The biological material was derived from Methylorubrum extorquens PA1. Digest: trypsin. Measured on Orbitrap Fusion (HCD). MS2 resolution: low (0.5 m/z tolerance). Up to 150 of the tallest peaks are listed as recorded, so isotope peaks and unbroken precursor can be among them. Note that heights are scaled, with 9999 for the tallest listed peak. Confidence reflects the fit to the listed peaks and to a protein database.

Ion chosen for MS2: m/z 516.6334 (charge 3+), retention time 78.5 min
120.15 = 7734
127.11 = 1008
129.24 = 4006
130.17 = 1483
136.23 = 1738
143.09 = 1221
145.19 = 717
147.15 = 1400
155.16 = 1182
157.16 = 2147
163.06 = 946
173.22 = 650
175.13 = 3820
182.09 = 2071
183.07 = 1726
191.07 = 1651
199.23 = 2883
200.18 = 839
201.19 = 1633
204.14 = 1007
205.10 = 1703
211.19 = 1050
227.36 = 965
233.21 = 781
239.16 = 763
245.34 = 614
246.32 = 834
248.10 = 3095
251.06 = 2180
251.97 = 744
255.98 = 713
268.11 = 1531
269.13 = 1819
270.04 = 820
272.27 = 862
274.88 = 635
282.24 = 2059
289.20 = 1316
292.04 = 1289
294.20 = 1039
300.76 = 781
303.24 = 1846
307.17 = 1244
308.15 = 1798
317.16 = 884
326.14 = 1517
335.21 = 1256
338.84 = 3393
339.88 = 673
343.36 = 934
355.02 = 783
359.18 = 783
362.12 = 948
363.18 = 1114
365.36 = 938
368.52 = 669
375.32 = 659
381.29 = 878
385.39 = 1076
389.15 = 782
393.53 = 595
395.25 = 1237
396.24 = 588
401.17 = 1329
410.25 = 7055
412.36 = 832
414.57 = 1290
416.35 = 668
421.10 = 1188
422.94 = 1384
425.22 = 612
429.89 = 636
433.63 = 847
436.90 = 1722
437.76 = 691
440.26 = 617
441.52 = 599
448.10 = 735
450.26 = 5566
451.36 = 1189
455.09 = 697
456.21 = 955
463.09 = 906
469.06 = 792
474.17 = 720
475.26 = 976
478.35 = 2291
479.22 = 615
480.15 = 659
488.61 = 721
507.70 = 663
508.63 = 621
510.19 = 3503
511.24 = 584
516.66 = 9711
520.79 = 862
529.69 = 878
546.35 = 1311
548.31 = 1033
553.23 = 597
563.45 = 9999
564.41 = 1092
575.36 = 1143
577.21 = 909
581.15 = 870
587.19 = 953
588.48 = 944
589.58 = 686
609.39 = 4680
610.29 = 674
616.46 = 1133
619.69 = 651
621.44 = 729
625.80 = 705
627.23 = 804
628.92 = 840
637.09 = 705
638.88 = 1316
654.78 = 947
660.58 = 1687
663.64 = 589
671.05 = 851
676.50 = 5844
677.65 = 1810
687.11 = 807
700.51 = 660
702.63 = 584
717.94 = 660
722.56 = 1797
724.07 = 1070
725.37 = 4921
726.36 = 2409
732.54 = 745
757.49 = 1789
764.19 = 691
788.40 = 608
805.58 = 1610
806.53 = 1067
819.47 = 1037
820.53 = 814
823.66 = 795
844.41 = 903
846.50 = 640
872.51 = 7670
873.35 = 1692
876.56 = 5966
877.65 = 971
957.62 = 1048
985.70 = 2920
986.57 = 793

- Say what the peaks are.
  * 175.13 = y1
* 303.24 = y2
* 450.26 = y3
* 563.45 = y4
* 676.50 = y5
* 338.84 = y5 2+
* 823.66 = y6
* 412.36 = y6 2+
* 660.58 = y10 2+
* 725.37 = b6
* 363.18 = b6 2+
* 872.51 = b7
* 436.90 = b7 2+
* 157.16 = y1-H2O
* 546.35 = y4-NH3
* 211.19 = b2-H2O
* 201.19 = a2
* 120.15 = F immonium
* 451.36 = y3 iso1
* 564.41 = y4 iso1
* 677.65 = y5 iso1
* 726.36 = b6 iso1
* 873.35 = b7 iso1

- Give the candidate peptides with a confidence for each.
  DLRPWGFILFKR [very strong]

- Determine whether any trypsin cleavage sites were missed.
  1 (after K11).

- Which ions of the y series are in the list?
  y1, y2, y3, y4, y5, y6 and y10.

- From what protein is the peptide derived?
  beta-N-acetylhexosaminidase (TK0001_2308, A0A2N9AP16), residues 34 to 45; it is shared, with other genes numbering 1.

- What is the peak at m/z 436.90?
  You are looking at b7 2+ at m/z 436.90, which corresponds to the first 7 residues (DLRPWGF), charge 2+.